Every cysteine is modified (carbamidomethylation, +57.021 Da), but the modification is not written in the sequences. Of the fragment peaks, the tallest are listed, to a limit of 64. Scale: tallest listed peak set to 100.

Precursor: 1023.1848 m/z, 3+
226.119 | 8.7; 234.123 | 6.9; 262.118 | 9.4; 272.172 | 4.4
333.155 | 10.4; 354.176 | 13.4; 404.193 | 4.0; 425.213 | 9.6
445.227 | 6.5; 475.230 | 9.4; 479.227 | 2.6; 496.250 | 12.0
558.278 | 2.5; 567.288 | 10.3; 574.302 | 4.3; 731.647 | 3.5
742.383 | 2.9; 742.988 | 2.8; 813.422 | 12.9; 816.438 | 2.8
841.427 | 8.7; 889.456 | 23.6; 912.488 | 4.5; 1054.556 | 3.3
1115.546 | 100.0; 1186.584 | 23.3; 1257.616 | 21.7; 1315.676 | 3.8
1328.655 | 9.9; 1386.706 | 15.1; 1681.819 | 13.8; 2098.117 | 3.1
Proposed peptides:
- NFAAAVK[+114.0429]TQQAAAPQQAAAPEPTSAFNPR: 0.99
Modifications: a diglycine remnant of ubiquitin on K7; Theoretical neutral mass: 3066.5271 Da; Matched intensity: 91%; Bonds covered: 15 of 28; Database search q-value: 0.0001; Stretches of unproven order: N1-F2, T8-A12, P20-E21, P22-N27, P28-R29
Assigned peaks: [(272.172, "y2 +PR"), (889.456, "y8"), (445.227, "y8^2"), (1115.546, "y10 +PE"), (558.278, "y10^2"), (1186.584, "y11 +A"), (1257.616, "y12 +A"), (1328.655, "y13 +A"), (1681.819, "y16 +PQQ"), (841.427, "y16^2"), (262.118, "b2 +NF"), (333.155, "b3 +A"), (404.193, "b4 +A"), (475.230, "b5 +A"), (574.302, "b6 +V"), (816.438, "b7 +K[+114.0429]"), (1315.676, "b12"), (1386.706, "b13 +A"), (742.383, "b14^2 +P"), (234.123, "a2"), (226.119, "int. PQ"), (354.176, "int. PQQ"), (425.213, "int. APQQ"), (496.250, "int. PQQAA"), (567.288, "int. PQQAAA")]

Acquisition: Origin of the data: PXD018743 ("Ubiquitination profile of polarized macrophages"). Origin (species): Mus musculus. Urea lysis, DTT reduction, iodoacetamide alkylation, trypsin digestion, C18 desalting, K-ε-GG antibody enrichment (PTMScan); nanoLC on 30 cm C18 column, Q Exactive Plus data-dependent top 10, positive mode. Conditions of this sample: material: macrophages; treatment: vehicle (PBS); extract: K-ε-GG ubiquitin remnant peptide enrichment. The sample was digested using trypsin. Fragmentation = HCD.